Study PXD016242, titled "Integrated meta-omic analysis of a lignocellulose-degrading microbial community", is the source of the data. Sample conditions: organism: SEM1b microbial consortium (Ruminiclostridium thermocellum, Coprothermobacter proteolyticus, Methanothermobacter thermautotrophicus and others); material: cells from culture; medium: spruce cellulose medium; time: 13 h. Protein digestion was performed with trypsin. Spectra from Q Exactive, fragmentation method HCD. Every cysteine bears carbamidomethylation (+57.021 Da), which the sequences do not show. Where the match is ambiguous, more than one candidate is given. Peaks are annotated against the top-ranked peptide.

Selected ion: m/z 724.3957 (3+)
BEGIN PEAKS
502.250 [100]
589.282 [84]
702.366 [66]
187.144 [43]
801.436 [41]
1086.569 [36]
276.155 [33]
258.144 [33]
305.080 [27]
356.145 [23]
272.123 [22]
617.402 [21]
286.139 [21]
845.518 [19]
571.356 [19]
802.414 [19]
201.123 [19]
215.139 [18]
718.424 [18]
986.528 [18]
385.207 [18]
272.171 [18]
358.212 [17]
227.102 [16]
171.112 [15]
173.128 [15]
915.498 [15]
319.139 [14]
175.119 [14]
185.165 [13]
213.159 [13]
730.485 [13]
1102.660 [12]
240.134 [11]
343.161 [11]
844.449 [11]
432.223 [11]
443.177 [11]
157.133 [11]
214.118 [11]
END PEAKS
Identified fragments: 276.155 y2, 502.250 y4, 589.282 y5, 702.366 y6, 801.436 y7, 1086.569 y10, 214.118 b2, 802.414 b8, 915.498 b9, 986.528 b10, 258.144 y2-H2O, 286.139 y5-H2O^2, 171.112 int(AV), 173.128 int(LS-CO), 185.165 int(LV-CO), 201.123 int(LS), 213.159 int(LV), 227.102 int(PE), 272.123 int(AEA), 319.139 int(NGF), 343.161 int(AVGD), 356.145 int(PEE), 385.207 int(IAEA), 432.223 int(NGFI), 443.177 int(SPEE)
Possible identities:
1) VNGFIAEALAVGDLVLSPEEK 90%
Modifications: none; Elemental formula: C98H159N23O32; Precursor error: +6.0 ppm; Bonds covered: 10 of 20; Protein match: Cell division protein FtsA (ftsA, A3DCK3); Location: 179-199; Observed mass: 2170.165 Da; Stretches of unproven order: V1-N2, G3-A8, G12-L14, P18-E19, E20-K21